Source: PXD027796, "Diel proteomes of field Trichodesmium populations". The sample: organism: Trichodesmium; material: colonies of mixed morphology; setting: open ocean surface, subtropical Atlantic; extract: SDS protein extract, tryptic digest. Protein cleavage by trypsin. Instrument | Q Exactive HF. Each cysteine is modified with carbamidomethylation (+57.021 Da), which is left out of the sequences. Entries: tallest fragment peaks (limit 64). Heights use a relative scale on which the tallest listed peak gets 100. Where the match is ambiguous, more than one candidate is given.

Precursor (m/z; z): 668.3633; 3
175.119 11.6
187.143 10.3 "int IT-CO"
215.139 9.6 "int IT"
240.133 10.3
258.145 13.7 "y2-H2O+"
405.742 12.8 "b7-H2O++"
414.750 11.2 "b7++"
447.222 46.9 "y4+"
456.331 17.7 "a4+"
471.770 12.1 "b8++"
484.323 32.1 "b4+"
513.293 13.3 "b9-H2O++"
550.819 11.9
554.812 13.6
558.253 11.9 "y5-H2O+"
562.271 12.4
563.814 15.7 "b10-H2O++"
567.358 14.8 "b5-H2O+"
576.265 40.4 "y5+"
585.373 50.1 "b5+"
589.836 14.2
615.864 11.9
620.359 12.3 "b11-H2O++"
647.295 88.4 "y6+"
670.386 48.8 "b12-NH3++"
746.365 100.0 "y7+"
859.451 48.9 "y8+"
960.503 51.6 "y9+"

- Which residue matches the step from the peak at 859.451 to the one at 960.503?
  Observed difference: 101.052. Matching residue: threonine (T). Residue mass: 101.048.

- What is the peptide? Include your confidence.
    RITITKDNTTIVAEGNEK (confidence 99%)

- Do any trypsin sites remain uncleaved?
  No cut occurred after R1 and K6, so the count is 2.

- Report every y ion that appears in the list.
  y4, y5, y6, y7, y8 and y9.

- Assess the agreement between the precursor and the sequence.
  The error is -0.7 ppm, given a calculated m/z of 668.3638.

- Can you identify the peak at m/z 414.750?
  The identity of the m/z 414.750 peak is b7++: the first 7 residues (RITITKD), charge 2+.